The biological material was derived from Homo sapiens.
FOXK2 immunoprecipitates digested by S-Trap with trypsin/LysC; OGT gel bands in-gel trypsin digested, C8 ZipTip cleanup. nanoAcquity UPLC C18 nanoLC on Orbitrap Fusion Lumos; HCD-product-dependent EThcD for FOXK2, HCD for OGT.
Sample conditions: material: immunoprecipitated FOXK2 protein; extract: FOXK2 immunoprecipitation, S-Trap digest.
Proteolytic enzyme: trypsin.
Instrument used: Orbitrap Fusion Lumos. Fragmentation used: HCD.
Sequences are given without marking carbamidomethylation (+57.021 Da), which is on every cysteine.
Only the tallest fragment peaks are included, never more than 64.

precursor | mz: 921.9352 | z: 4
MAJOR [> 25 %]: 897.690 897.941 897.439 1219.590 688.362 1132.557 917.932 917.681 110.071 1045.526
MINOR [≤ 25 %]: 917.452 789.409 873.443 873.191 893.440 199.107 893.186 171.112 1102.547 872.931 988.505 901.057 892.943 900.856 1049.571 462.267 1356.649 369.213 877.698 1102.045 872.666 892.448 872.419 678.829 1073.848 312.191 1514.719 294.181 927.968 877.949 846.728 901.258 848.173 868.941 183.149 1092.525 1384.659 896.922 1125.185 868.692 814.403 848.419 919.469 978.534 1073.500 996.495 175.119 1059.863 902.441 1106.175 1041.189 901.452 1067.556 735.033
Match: TPLGPLSSRS[Phospho]APAS[Phospho]PNHAGVLSAHSSGAQTPESLSR 35% or TPLGPLS[Phospho]SRSAPAS[Phospho]PNHAGVLSAHSSGAQTPESLSR 30% or TPLGPLSS[Phospho]RSAPAS[Phospho]PNHAGVLSAHSSGAQTPESLSR 25%
Species: Homo sapiens
Observed mass: 3683.712 Da
Peak assignments (best match): y1 (175.119) | y4 (462.267) | y6 (688.362) | y7 (789.409) | y9 (988.505) | y10 (1045.526) | y11 (1132.557) | y12 (1219.590) | y13 (1356.649) | y13++ (678.829) | y15 (1514.719) | y16++ (814.403) | y18++ (892.448) | y19++ (927.968) | y20++ (996.495) | y22++ (1102.045) | y22+++ (735.033) | y25+++ (846.728) | y32+++ (1106.175) | y33+++ (1125.185) | b2 (199.107) | b3 (312.191) | b4 (369.213) | b3-H2O (294.181) | b10-H3PO4 (978.534) | b11-H3PO4 (1049.571) | b14-H3PO4 (1384.659) | a2 (171.112) | precursor-H3PO4++++ (897.439) | precursor-NH3++++ (917.681) | imm H (110.071) | y18++ iso1 (892.943) | y18++ iso2 (893.440) | precursor-H3PO4++++ iso1 (897.690) | precursor-H3PO4++++ iso2 (897.941) | precursor-NH3++++ iso1 (917.932) | y22++ iso1 (1102.547)